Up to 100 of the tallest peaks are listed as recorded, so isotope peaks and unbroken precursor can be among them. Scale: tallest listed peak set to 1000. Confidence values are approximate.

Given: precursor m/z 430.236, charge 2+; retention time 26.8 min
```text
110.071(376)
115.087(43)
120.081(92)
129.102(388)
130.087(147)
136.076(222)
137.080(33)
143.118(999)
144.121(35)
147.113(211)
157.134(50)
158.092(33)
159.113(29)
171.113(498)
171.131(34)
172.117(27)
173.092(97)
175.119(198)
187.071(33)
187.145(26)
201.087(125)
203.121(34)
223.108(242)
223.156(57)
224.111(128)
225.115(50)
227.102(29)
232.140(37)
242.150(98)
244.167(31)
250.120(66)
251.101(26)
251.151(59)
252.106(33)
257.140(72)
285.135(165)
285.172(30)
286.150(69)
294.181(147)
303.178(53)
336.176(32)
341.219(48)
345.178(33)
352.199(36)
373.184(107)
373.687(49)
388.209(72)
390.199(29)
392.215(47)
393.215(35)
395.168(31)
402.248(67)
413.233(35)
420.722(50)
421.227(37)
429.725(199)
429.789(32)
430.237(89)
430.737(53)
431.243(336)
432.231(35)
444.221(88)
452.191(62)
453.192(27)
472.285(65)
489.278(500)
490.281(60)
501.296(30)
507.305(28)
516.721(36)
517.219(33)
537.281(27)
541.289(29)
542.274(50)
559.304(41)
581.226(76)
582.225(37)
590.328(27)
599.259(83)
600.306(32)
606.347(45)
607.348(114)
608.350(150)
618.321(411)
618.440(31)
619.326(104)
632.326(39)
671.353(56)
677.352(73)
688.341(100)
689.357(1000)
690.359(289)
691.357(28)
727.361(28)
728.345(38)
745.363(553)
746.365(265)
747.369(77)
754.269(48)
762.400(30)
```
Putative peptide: GLAESVQR (prob. 0.99)
Modifications: none | Chemical formula: C35H62N12O13 | Calculated mass: 858.4559 Da | Matched intensity: 43% | Bond coverage: 6 of 7 | Measured neutral mass: 858.457 Da | Stretches of unproven order: G1-L2
Peaks accounted for: 143.118 a2 | 144.121 a2 isotope | 158.092 y1-NH3 | 171.113 b2 | 172.117 b2 isotope | 173.092 AE-CO internal | 175.119 y1 | 201.087 AE internal | 242.150 b3 | 286.150 y2-NH3 | 303.178 y2 | 336.176 y6-H2O++ | 402.248 y3 | 430.237 precursor++ | 430.737 precursor++ isotope | 489.278 y4 | 490.281 y4 isotope | 600.306 y5-H2O | 618.321 y5 | 619.326 y5 isotope | 671.353 y6-H2O | 689.357 y6 | 690.359 y6 isotope | 691.357 y6 2nd isotope

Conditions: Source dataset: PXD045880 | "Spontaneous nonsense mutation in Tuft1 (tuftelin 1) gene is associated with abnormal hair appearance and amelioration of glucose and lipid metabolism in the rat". Taxonomy: Rattus norvegicus. Proteins were subjected to digestion with trypsin. Spectra were recorded on Orbitrap Exploris 480 using HCD fragmentation.